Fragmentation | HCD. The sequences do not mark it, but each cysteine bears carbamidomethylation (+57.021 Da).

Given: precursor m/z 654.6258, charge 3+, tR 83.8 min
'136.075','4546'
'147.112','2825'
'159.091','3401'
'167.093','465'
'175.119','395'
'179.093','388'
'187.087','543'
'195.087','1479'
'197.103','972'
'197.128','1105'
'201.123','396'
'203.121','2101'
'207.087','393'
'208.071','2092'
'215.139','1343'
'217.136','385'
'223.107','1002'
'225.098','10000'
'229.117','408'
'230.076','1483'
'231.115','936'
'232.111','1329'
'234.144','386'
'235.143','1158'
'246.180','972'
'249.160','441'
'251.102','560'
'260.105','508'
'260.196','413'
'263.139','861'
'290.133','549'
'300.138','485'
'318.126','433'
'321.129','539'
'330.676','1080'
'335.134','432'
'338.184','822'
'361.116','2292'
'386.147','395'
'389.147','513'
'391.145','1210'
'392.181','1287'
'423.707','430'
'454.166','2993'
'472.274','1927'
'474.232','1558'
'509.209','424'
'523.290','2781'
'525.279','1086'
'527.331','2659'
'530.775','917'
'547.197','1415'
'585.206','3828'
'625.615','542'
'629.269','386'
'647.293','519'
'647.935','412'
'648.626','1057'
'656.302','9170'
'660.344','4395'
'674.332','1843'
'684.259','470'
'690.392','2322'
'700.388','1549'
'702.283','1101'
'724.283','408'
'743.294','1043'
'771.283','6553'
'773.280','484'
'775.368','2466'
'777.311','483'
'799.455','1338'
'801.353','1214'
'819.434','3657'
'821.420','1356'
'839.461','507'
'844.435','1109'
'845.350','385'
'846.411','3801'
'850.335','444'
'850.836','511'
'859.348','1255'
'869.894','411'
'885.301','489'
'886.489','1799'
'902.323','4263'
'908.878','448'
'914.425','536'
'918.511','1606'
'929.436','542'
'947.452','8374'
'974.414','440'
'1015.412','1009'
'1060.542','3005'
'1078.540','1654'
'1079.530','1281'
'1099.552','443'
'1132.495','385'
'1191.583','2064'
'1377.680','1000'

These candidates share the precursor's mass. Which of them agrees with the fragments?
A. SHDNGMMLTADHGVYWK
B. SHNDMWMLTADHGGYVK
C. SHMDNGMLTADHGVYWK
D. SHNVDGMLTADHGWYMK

B fits best. The b and y ion matches total 4 for A, 22 for B, 5 for C and 2 for D.

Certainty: secure
Interpreted peaks: y1+ at 147.112, y2+ at 246.180, y5+ at 523.290, y6+ at 660.344, y6++ at 330.676, y7+ at 775.368, y8+ at 846.411, y8++ at 423.707, y9+ at 947.452, y9++ at 474.232, y10+ at 1060.542, y10++ at 530.775, y11+ at 1191.583, y12+ at 1377.680, y16+++ at 625.615, b2+ at 225.098, b4+ at 454.166, b5+ at 585.206, b6+ at 771.283, b6++ at 386.147, b7+ at 902.323, b8+ at 1015.412, b14++ at 777.311, y9-H2O+ at 929.436, b2-H2O+ at 207.087, b3-H2O+ at 321.129, b7-NH3+ at 885.301, b15-NH3++ at 850.335, a2+ at 197.103, a6+ at 743.294, precursor-H2O+++ at 648.626, int HG-CO at 167.093, int HG at 195.087, int LT-H2O at 197.128, int LT at 215.139, int ND at 230.076, int YV-CO at 235.143, int YV at 263.139, int MW-CO at 290.133, int MW at 318.126, int NDM at 361.116, int NDMW at 547.197, immonium Y at 136.075, immonium W at 159.091, b15-NH3++ 13C at 850.836